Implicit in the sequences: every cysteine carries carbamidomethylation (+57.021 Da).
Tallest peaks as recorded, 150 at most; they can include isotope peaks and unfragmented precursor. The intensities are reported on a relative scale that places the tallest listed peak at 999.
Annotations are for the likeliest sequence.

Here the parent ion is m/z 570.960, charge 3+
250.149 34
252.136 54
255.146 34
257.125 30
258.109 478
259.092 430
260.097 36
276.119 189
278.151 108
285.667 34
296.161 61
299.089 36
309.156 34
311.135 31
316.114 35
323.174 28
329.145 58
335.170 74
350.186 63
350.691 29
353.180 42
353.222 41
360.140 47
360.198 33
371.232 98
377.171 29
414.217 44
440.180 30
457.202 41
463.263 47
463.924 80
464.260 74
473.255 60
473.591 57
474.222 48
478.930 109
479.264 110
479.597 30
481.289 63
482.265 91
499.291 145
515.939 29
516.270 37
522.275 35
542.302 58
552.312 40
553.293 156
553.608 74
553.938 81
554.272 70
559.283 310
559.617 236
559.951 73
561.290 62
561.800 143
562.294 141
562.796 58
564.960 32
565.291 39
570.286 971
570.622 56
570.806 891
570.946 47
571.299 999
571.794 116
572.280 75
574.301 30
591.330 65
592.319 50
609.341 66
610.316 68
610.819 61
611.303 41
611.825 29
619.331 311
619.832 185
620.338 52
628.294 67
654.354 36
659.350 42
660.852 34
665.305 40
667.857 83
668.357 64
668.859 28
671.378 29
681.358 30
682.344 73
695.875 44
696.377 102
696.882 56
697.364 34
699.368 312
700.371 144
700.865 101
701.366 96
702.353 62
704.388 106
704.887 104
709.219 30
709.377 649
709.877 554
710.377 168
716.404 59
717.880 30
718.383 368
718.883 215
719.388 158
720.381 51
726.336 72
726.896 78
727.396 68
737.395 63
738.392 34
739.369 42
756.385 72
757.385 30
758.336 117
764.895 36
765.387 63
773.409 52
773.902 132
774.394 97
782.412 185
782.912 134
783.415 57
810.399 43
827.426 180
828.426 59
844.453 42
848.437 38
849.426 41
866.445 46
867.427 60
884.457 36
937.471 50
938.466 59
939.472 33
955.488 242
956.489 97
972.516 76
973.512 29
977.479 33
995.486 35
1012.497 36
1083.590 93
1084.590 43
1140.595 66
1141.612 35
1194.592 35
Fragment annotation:
276.119 → y2 +QE
377.171 → y3 +T
474.222 → y4 +P
628.294 → y6 +GP
756.385 → y7 +K
884.457 → y8 +Q
1012.497 → y9 +Q
371.232 → b3 +KLE
499.291 → b4 +Q
250.149 → b4^2+
285.667 → b5^2+ +A
699.368 → b6 +E
350.186 → b6^2+
827.426 → b7 +Q
414.217 → b7^2+
955.488 → b8 +Q
1083.590 → b9 +K
542.302 → b9^2+
1140.595 → b10 +G
619.331 → b11^2+ +P
667.857 → b12^2+ +P
718.383 → b13^2+ +T
782.412 → b14^2+ +Q
258.109 → y2-18
259.092 → y2-17
360.140 → y3-17
739.369 → y7-17
866.445 → y8-18
867.427 → y8-17
995.486 → y9-17
1194.592 → y11-18
726.336 → y13-18^2+
353.222 → b3-18
482.265 → b4-17
552.312 → b5-18
553.293 → b5-17
681.358 → b6-18
682.344 → b6-17
810.399 → b7-17
937.471 → b8-18
938.466 → b8-17
561.800 → b10-18^2+
562.294 → b10-17^2+
610.316 → b11-18^2+
659.350 → b12-17^2+
709.377 → b13-18^2+
773.409 → b14-18^2+
773.902 → b14-17^2+
671.378 → a6
564.960 → parent-18^3+
565.291 → parent-17^3+
252.136 → internal GPP
257.125 → internal QQ
278.151 → internal PPT-18
296.161 → internal PPT
311.135 → internal EQA-18
329.145 → internal EQA
353.180 → internal GPPT
457.202 → internal QAEQ
260.097 → y2-17 13C
350.691 → b6^2+ 13C
562.796 → b10-17^2+ 13C
610.819 → b11-18^2+ 13C
619.832 → b11^2+ 13C
620.338 → b11^2+ 13C2
668.357 → b12^2+ 13C
668.859 → b12^2+ 13C2
700.371 → b6 13C
709.877 → b13-18^2+ 13C
710.377 → b13-18^2+ 13C2
718.883 → b13^2+ 13C
719.388 → b13^2+ 13C2
757.385 → y7 13C
782.912 → b14^2+ 13C
783.415 → b14^2+ 13C2
828.426 → b7 13C
939.472 → b8-17 13C
956.489 → b8 13C
1084.590 → b9 13C
Likeliest peptide: KLEQAEQQKGPPTQE
ID confidence: 0.99
Molecular formula: C72H119N21O27
Matched intensity: 54%
Backbone bonds with an ion: 12 of 14
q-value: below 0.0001
Neutral mass: 1709.858 Da

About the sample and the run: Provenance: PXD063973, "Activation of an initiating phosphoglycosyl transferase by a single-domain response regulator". Derived from Myxococcus xanthus DK 1622. The sample: strain: DK1622 background; material: cells. The proteins had been digested by trypsin. How were the spectra acquired? On Orbitrap Exploris 480, using HCD.